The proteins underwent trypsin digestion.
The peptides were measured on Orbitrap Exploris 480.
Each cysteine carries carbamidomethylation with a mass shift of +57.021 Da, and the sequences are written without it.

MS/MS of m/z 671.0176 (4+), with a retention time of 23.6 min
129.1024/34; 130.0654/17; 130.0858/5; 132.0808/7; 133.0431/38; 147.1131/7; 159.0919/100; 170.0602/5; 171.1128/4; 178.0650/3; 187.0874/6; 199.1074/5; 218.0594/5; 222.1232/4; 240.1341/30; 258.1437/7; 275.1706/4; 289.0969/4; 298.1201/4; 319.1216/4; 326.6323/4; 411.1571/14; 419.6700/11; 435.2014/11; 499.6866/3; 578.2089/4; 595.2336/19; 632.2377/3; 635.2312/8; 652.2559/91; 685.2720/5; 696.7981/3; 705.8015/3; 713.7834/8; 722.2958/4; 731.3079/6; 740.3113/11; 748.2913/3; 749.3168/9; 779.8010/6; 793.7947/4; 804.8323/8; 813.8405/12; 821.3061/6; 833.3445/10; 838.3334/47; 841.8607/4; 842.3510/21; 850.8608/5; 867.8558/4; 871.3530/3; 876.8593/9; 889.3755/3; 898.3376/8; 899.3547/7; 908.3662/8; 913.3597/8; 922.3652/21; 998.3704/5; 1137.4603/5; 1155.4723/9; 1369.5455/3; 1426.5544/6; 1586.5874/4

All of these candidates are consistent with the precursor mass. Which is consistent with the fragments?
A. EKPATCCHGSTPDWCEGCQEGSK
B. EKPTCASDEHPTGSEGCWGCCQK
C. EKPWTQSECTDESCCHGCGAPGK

Answer: B (EKPTCASDEHPTGSEGCWGCCQK). Counting the matched b and y ions gives 2 for A, 19 for B and 2 for C.

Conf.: almost certain
Ion assignments:
ion	m/z
y1	147.1131
y2	275.1706
y3	435.2014
y4	595.2336
y4++	298.1201
y5	652.2559
y5++	326.6323
y6	838.3334
y6++	419.6700
y7	998.3704
y7++	499.6866
b2	258.1437
b8	889.3755
b10	1155.4723
b13++	705.8015
b14++	749.3168
b15++	813.8405
b16++	842.3510
b17++	922.3652
y1-H2O	129.1024
y1-NH3	130.0858
y4-NH3	578.2089
y5-NH3	635.2312
y6-NH3	821.3061
y6-NH3++	411.1571
b2-H2O	240.1341
b8-H2O	871.3530
b10-H2O	1137.4603
b13-H2O++	696.7981
b14-H2O++	740.3113
b15-H2O++	804.8323
b16-H2O++	833.3445
b17-H2O++	913.3597
int(PT-CO)	171.1128
int(PT)	199.1074
int(GC)	218.0594
int(CQ)	289.0969
int(PTCASD)	632.2377
imm(C(cam))	133.0431
imm(W)	159.0919